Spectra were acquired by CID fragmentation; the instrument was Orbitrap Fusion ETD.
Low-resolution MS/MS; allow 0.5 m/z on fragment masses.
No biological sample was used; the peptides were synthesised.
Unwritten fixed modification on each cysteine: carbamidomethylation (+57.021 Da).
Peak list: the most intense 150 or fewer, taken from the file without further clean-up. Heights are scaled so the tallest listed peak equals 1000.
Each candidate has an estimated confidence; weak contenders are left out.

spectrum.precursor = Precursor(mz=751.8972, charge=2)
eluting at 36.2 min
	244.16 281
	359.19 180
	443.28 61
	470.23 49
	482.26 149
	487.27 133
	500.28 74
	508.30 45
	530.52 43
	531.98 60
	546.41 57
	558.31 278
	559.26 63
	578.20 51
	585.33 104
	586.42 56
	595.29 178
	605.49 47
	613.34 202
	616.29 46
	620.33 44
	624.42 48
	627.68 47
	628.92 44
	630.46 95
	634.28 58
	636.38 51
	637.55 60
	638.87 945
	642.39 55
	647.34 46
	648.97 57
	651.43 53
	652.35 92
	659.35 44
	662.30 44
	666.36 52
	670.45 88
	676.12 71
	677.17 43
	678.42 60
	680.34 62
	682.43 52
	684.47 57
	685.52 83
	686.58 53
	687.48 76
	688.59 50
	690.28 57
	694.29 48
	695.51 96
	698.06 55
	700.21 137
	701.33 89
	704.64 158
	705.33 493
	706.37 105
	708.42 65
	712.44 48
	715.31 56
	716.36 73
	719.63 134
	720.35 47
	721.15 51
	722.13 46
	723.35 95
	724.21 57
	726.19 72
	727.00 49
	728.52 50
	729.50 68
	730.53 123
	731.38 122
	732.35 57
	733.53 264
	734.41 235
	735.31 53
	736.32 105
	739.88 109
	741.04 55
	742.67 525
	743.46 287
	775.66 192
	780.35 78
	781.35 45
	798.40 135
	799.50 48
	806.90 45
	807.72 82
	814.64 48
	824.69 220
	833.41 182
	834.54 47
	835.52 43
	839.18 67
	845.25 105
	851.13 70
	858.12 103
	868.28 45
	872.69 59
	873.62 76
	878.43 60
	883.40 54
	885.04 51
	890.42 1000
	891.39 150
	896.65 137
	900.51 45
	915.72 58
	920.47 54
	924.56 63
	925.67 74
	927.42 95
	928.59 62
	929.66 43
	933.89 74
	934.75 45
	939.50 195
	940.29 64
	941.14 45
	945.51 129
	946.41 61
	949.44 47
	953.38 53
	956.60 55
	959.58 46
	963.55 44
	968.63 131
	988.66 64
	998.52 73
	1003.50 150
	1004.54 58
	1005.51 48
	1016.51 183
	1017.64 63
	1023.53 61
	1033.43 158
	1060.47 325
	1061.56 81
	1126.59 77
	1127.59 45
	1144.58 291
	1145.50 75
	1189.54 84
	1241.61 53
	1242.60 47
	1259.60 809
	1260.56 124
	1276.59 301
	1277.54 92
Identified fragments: 244.16 (y2); 359.19 (y3); 487.27 (y4); 558.31 (y5); 705.33 (y6); 833.41 (y7); 890.42 (y8); 1003.50 (y9); 1060.47 (y10); 1189.54 (y11); 1276.59 (y12); 638.87 (y12^2); 695.51 (y13^2); 443.28 (b4); 500.28 (b5); 613.34 (b6); 670.45 (b7); 798.40 (b8); 945.51 (b9); 1016.51 (b10); 1144.58 (b11); 1259.60 (b12); 470.23 (y4-NH3); 482.26 (b5-H2O); 652.35 (b7-H2O); 927.42 (b9-H2O); 998.52 (b10-H2O); 1126.59 (b11-H2O); 1241.61 (b12-H2O); 585.33 (a6); 595.29 (b6-H2O or y11^2); 742.67 (p-H2O^2); 559.26 (y5 isotope); 706.37 (y6 isotope); 799.50 (b8 isotope); 834.54 (y7 isotope); 891.39 (y8 isotope); 928.59 (b9-H2O isotope); 946.41 (b9 isotope); 1004.54 (y9 isotope); 1017.64 (b10 isotope); 1061.56 (y10 isotope); 1145.50 (b11 isotope); 1260.56 (b12 isotope); 1277.54 (y12 isotope)
Candidate: LISEGLGQFAQDPK (firm)
Theoretical neutral mass: 1501.7777 Da
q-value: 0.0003